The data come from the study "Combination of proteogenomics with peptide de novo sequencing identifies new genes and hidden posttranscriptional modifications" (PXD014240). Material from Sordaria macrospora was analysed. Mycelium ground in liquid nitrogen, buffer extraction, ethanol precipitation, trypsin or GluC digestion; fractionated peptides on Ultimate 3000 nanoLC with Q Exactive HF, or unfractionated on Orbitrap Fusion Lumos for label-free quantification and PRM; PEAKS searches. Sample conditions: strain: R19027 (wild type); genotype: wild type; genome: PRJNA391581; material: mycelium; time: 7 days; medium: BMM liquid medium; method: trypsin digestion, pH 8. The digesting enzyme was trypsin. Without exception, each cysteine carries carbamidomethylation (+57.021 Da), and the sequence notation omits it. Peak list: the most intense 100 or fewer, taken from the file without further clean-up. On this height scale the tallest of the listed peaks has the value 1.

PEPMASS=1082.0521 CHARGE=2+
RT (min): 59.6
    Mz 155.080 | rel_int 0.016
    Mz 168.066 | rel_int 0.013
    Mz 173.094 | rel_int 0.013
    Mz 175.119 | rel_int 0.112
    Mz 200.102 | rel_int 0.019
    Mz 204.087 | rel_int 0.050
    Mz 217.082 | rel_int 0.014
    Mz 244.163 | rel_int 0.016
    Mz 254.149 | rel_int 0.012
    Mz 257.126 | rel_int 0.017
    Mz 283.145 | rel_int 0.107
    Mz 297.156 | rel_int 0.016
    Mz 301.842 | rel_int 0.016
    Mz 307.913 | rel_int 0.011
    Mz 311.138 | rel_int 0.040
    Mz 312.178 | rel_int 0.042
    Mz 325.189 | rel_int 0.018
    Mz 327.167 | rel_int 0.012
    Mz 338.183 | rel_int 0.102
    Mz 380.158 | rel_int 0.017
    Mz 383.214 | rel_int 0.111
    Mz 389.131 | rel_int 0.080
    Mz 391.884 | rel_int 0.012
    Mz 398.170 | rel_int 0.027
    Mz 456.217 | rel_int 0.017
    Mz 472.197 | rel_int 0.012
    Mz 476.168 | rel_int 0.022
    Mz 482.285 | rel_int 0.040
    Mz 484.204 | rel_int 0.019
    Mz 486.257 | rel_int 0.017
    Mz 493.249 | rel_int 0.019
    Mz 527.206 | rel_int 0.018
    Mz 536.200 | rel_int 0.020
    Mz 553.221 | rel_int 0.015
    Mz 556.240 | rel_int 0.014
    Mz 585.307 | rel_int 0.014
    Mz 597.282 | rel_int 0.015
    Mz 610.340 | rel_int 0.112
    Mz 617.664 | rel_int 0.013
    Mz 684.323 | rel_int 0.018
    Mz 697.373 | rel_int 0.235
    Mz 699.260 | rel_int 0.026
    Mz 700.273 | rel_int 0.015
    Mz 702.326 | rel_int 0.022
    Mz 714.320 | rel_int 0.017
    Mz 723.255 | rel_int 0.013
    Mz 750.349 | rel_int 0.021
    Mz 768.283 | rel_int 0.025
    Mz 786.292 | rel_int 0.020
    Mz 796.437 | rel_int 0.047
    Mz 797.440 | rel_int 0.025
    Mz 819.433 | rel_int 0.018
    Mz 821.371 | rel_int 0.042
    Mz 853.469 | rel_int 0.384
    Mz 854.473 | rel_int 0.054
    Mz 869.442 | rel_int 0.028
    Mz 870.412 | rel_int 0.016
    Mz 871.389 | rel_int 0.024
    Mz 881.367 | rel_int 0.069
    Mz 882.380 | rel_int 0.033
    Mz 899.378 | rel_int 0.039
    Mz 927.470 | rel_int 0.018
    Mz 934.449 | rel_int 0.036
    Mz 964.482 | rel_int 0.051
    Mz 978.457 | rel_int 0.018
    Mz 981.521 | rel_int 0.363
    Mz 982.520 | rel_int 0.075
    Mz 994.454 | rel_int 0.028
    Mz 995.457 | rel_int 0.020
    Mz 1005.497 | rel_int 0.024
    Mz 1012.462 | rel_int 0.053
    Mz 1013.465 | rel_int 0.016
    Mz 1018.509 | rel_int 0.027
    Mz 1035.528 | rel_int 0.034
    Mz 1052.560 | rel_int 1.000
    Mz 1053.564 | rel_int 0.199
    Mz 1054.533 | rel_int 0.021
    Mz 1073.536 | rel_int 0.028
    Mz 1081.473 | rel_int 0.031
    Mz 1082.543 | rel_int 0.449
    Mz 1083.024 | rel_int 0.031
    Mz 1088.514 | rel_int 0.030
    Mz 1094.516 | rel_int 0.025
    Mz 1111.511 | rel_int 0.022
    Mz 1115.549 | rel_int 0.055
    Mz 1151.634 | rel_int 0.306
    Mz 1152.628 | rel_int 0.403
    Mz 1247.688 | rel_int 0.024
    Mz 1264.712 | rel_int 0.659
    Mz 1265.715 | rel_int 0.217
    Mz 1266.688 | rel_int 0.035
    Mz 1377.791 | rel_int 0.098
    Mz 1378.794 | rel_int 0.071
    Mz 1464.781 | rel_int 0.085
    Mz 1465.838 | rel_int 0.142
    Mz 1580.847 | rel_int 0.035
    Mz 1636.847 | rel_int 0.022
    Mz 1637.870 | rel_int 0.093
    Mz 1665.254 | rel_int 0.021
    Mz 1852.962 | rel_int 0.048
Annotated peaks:
175.12 → y1+ +R
312.18 → y2+ +H
383.21 → y3+ +A
482.29 → y4+ +V
610.34 → y6+ +GA
697.37 → y7+ +S
796.44 → y8+ +V
853.47 → y9+ +G
981.52 → y10+ +Q
1052.56 → y11+ +A
1151.63 → y12+ +V
1264.71 → y13+ +L
1377.79 → y14+ +I
1852.96 → y19+
311.14 → b2+ +YF
398.17 → b3+ +S
527.21 → b4+ +E
699.26 → b6+ +GD
786.29 → b7+ +S
899.38 → b8+ +I
1012.46 → b9+ +L
964.48 → y10-NH3+
1035.53 → y11-NH3+
1247.69 → y13-NH3+
380.16 → b3-H2O+
768.28 → b7-H2O+
881.37 → b8-H2O+
994.45 → b9-H2O+
283.15 → a2+
1073.54 → prec-NH3++
200.10 → int AQ
217.08 → int SE
257.13 → int AQG
389.13 → int SEGD
797.44 → y8+ M+1
854.47 → y9+ M+1
982.52 → y10+ M+1
995.46 → b9-H2O+ M+1
1013.47 → b9+ M+1
1053.56 → y11+ M+1
1152.63 → y12+ M+1
1265.72 → y13+ M+1
1378.79 → y14+ M+1
Likeliest peptide: YFSEGDSILVAQGVSGAVAHR
How sure: 90%
Alternatives: -
PTMs: none | Backbone bonds with an ion: 17 of 20 | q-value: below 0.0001 | Protein: Inosine-5'-monophosphate dehydrogenase (SMACR_02848, A0A8S8ZTT4) | Position in protein: 452-472 | Organism: Sordaria macrospora | Neutral mass: 2162.090 Da